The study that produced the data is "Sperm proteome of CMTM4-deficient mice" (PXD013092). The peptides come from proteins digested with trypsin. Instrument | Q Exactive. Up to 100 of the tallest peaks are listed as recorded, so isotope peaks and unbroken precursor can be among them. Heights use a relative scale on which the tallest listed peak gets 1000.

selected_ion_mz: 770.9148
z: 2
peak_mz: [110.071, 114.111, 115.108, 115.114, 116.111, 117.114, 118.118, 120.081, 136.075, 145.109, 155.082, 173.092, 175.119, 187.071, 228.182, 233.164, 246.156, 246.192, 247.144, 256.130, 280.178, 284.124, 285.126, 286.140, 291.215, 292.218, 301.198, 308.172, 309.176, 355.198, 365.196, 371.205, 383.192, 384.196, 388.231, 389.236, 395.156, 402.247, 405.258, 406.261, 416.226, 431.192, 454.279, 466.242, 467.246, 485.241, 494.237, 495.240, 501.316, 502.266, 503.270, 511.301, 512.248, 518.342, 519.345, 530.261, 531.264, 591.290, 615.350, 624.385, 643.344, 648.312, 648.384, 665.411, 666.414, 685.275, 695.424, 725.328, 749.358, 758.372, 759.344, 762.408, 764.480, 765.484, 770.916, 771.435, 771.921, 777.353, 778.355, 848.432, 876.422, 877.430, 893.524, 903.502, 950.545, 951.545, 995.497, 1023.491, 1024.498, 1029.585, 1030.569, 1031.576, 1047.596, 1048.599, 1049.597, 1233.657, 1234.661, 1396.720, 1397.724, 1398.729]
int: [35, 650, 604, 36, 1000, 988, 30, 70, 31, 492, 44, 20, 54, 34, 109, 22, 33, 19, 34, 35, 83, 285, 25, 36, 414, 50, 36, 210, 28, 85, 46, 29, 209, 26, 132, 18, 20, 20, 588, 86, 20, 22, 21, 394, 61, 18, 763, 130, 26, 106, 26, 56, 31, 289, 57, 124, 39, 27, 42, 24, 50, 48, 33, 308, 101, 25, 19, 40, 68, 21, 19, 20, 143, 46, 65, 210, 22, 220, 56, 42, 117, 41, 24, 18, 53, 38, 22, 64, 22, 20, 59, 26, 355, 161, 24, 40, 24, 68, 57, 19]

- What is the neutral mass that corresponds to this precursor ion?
  The m/z less the proton mass (1.00728), all multiplied by 2, is 1539.815 Da.

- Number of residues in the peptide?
  Peptide length = 11 residues.

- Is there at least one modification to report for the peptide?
  Yes (an iTRAQ 4-plex tag on the N-terminus and an iTRAQ 4-plex tag on K11).

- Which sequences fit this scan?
  * [+144.1021]-YGEPGEVFINK[+144.1021] | 99%

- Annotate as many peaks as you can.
  m/z 291.215: y1 +K[+144.1021]
m/z 405.258: y2 +N
m/z 518.342: y3 +I
m/z 665.411: y4 +F
m/z 764.480: y5 +V
m/z 893.524: y6 +E
m/z 950.545: y7 +G
m/z 1047.596: y8 +P
m/z 1233.657: y10 +GE
m/z 308.172: b1 +[+144.1021]-Y
m/z 365.196: b2 +G
m/z 494.237: b3 +E
m/z 591.290: b4 +P
m/z 648.312: b5 +G
m/z 777.353: b6 +E
m/z 876.422: b7 +V
m/z 1023.491: b8 +F
m/z 388.231: y2-NH3
m/z 501.316: y3-NH3
m/z 648.384: y4-NH3
m/z 1029.585: y8-H2O
m/z 1030.569: y8-NH3
m/z 759.344: b6-H2O
m/z 280.178: a1
m/z 466.242: a3
m/z 749.358: a6
m/z 848.432: a7
m/z 995.497: a8
m/z 762.408: prec-NH3^2
m/z 770.916: prec^2
m/z 155.082: int(PG)
m/z 187.071: int(GE)
m/z 247.144: int(VF)
m/z 284.124: int(GEP)
m/z 286.140: int(GEV)
m/z 383.192: int(PGEV)
m/z 530.261: int(PGEVF)
m/z 643.344: int(PGEVFI)
m/z 120.081: Imm-F
m/z 136.075: Imm-Y
m/z 145.109: tag ion
m/z 114.111: reporter
m/z 115.108: reporter
m/z 115.114: reporter
m/z 116.111: reporter
m/z 117.114: reporter
m/z 118.118: reporter iso1
m/z 285.126: int(GEP) iso1
m/z 292.218: y1 iso1
m/z 309.176: b1 iso1
m/z 384.196: int(PGEV) iso1
m/z 389.236: y2-NH3 iso1
m/z 406.261: y2 iso1
m/z 467.246: a3 iso1
m/z 495.240: b3 iso1
m/z 519.345: y3 iso1
m/z 531.264: int(PGEVF) iso1
m/z 666.414: y4 iso1
m/z 765.484: y5 iso1
m/z 778.355: b6 iso1
m/z 877.430: b7 iso1
m/z 951.545: y7 iso1
m/z 1024.498: b8 iso1
m/z 1031.576: y8-NH3 iso1
m/z 1048.599: y8 iso1
m/z 1049.597: y8 iso2
m/z 1234.661: y10 iso1

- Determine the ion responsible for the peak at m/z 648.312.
  The peak at m/z 648.312 is assigned to b5, which represents the first 5 residues (YGEPG), charge 1+.